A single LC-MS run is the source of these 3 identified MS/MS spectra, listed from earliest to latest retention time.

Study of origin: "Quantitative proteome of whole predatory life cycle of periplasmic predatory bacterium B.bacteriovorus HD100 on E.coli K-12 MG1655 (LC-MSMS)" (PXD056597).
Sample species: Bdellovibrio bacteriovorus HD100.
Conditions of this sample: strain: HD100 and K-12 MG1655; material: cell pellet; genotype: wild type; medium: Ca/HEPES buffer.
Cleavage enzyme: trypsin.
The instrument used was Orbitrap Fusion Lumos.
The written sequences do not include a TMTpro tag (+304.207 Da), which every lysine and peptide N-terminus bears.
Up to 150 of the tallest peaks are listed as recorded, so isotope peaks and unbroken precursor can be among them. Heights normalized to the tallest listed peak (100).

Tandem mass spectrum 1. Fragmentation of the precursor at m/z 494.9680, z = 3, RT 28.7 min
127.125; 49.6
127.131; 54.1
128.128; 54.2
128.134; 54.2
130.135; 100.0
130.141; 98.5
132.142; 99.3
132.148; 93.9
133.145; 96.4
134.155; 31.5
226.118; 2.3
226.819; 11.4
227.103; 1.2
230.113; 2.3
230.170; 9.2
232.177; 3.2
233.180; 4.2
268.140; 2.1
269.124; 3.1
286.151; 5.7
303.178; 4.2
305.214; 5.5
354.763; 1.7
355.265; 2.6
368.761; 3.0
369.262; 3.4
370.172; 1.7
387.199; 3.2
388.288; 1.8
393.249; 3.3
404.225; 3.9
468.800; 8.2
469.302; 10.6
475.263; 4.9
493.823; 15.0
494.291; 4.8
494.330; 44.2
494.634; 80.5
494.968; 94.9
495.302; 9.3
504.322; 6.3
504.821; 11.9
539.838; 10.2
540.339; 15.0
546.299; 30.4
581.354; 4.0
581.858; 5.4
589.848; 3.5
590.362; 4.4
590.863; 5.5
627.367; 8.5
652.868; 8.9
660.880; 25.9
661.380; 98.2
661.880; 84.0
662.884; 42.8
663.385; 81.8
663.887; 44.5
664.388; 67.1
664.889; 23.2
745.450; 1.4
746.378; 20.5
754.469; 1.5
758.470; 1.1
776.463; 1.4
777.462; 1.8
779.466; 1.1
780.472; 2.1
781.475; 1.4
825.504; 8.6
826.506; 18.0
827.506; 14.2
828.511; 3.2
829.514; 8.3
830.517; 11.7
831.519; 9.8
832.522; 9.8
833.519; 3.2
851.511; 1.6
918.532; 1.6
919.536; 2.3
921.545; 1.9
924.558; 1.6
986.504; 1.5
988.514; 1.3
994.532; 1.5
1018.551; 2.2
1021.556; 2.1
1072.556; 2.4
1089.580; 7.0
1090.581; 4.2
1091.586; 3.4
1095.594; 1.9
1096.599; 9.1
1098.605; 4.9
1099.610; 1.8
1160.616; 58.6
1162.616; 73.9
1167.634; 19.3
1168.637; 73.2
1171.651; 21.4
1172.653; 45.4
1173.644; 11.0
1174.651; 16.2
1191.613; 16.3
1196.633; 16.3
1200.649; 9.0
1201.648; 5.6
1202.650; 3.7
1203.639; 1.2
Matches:
#1 KAEAATQR (prob. 0.90)
Annotated peaks: 130.135 (reporter), 132.142 (reporter), 130.141 (reporter), 133.145 (reporter), 494.968 (precursor+++), 132.148 (reporter), 128.134 (reporter), 128.128 (reporter), 127.131 (reporter), 127.125 (reporter), 134.155 (reporter), 546.299 (y5), 746.378 (y7), 540.339 (b5++), 504.821 (b4++), 469.302 (b3++), 495.302 (precursor+++ M+1), 286.151 (y2-NH3), 590.863 (b6++), 305.214 (tag ion), 581.858 (b6-H2O++), 475.263 (y4), 303.178 (y2), 404.225 (y3), 369.262 (b1++), 387.199 (y3-NH3)

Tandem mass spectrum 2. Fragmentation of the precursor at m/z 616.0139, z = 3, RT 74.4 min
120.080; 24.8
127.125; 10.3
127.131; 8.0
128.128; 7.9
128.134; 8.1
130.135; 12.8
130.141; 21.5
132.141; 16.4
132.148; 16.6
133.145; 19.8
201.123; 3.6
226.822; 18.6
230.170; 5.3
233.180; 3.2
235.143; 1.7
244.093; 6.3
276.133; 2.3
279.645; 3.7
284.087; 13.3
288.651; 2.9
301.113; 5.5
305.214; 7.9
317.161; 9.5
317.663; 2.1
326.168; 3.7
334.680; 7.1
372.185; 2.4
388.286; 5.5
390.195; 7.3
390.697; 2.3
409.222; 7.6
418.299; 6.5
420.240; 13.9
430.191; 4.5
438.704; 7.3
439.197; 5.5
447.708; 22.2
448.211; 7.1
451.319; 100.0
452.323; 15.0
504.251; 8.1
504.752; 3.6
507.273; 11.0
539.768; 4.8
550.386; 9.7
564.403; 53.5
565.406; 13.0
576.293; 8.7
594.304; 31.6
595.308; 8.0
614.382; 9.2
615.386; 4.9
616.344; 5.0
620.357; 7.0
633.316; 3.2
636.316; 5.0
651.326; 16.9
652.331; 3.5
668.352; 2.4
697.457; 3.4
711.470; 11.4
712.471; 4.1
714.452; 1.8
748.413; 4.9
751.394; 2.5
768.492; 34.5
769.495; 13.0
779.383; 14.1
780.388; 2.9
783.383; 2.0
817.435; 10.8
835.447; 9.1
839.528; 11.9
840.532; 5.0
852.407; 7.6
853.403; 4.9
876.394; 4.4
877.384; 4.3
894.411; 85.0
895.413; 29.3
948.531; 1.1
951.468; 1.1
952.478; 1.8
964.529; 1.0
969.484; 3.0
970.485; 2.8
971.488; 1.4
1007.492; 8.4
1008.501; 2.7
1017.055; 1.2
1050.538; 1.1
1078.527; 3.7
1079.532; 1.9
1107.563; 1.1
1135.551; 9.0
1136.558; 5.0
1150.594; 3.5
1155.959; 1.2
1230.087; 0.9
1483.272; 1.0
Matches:
#1 DSSGQDLAGFLK (prob. 0.99)
Annotated peaks: 451.319 (y1), 894.411 (b6), 564.403 (y2), 768.492 (y4), 594.304 (b3), 895.413 (b6 M+1), 120.080 (imm(F)), 130.141 (reporter), 133.145 (reporter), 651.326 (b4), 132.148 (reporter), 132.141 (reporter), 452.323 (y1 M+1), 779.383 (b5), 420.240 (b1), 565.406 (y2 M+1), 769.495 (y4 M+1), 130.135 (reporter), 839.528 (y5), 711.470 (y3), 507.273 (b2), 127.125 (reporter), 1135.551 (b9), 576.293 (b3-H2O), 1007.492 (b7), 128.134 (reporter), 127.131 (reporter), 595.308 (b3 M+1), 128.128 (reporter), 305.214 (tag ion), 244.093 (int. QD), 301.113 (int. GQD), 1136.558 (b9 M+1), 840.532 (y5 M+1), 876.394 (b6-H2O), 877.384 (b6-NH3), 712.471 (y3 M+1), 1078.527 (b8), 652.331 (b4 M+1), 633.316 (b4-H2O), 780.388 (b5 M+1), 1008.501 (b7 M+1), 751.394 (a5), 276.133 (int. AGF), 1079.532 (b8 M+1), 1050.538 (a8), 1107.563 (a9)
Further peaks fit a co-eluting peptide: ISDQSISDFVK (3+), giving 550.386 (y2), 620.357 (b3), 697.457 (y3), 748.413 (b4), 835.447 (b5), 948.531 (b6), 1150.594 (b8)

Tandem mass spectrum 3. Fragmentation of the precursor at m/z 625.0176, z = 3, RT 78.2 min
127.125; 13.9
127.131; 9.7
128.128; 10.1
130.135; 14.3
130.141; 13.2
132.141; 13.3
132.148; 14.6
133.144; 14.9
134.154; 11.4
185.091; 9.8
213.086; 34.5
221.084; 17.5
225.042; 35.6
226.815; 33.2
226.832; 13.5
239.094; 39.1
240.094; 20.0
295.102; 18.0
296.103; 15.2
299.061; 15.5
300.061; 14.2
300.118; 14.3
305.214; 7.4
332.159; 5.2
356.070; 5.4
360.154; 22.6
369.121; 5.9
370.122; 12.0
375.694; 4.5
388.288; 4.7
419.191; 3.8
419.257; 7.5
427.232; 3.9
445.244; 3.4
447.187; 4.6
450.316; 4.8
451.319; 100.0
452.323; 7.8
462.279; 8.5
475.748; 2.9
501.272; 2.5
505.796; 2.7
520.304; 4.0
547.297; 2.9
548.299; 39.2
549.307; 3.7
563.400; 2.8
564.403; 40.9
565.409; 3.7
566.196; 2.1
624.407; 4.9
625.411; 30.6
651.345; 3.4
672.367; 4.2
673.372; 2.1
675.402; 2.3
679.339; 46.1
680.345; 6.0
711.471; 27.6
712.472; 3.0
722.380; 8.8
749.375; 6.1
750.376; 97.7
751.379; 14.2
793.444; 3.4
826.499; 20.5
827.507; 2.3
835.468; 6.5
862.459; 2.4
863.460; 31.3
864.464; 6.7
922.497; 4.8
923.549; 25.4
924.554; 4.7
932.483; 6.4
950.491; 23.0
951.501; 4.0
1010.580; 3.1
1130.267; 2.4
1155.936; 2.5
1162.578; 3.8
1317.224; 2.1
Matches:
#1 NEMALSPDFIK (prob. 0.99)
Annotated peaks: 451.319 (y1), 750.376 (b4), 679.339 (b3), 564.403 (y2), 548.299 (b2), 213.086 (int. PD), 863.460 (b5), 711.471 (y3), 923.549 (y5), 950.491 (b6), 360.154 (int. PDF), 826.499 (y4), 133.144 (reporter), 132.148 (reporter), 130.135 (reporter), 300.118 (int. SPD), 751.379 (b4 M+1), 127.125 (reporter), 132.141 (reporter), 130.141 (reporter), 134.154 (reporter), 128.128 (reporter), 185.091 (int. SP), 127.131 (reporter), 722.380 (a4), 462.279 (y5++), 452.323 (y1 M+1), 419.257 (b1), 305.214 (tag ion), 864.464 (b5 M+1), 835.468 (a5), 932.483 (b6-H2O), 680.345 (b3 M+1), 922.497 (a6), 924.554 (y5 M+1), 447.187 (int. SPDF), 951.501 (b6 M+1), 520.304 (a2), 1162.578 (b8), 565.409 (y2 M+1), 549.307 (b2 M+1), 651.345 (a3), 1010.580 (y6), 712.472 (y3 M+1), 505.796 (y6++), 827.507 (y4 M+1)